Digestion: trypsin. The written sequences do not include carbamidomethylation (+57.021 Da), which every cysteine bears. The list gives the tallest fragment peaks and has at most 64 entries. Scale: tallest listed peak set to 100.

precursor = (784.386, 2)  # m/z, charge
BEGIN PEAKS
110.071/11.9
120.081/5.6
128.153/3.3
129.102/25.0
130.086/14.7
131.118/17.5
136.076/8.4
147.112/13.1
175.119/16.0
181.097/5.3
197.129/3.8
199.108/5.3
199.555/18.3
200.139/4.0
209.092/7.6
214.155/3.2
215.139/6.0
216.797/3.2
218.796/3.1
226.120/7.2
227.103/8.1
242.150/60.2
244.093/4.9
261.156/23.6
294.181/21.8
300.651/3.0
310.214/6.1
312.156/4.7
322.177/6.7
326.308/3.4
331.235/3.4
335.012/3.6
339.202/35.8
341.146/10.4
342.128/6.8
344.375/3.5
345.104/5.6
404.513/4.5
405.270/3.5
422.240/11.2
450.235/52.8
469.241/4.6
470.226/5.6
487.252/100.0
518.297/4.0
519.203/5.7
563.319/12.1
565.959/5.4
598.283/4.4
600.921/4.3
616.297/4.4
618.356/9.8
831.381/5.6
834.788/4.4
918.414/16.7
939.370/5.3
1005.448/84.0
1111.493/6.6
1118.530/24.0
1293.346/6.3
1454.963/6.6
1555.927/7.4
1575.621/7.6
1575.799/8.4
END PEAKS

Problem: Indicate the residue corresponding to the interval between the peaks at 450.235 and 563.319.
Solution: The distance between the peaks is 113.084, which fits the residue mass of leucine or isoleucine (L/I), 113.084.

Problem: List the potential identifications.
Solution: [Gln->pyro-Glu]-QPIQISSTNEPENK
Confidence: 99%
Could also be: none found

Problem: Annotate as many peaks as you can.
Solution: y1-H2O at 129.102 | y1-NH3 at 130.086 | y1 at 147.112 | a2 at 181.097 | internal EP-CO at 199.108 | b2 at 209.092 | internal IQ-CO at 214.155 | internal EP at 227.103 | internal IQ at 242.150 | internal NE at 244.093 | y2 at 261.156 | a3 at 294.181 | b3 at 322.177 | internal PIQ at 339.202 | internal NEP at 341.146 | a4 at 422.240 | b4 at 450.235 | y4-H2O at 469.241 | y4-NH3 at 470.226 | y4 at 487.252 | b5 at 563.319 | y5-H2O at 598.283 | y5 at 616.297 | y7 at 831.381 | y8 at 918.414 | y9 at 1005.448 | y10 at 1118.530

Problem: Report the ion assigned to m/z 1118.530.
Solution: You are looking at y10 at m/z 1118.530, which corresponds to the last 10 residues (ISSTNEPENK), charge 1+.

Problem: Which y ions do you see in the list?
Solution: y1, y2, y4, y5, y7, y8, y9 and y10.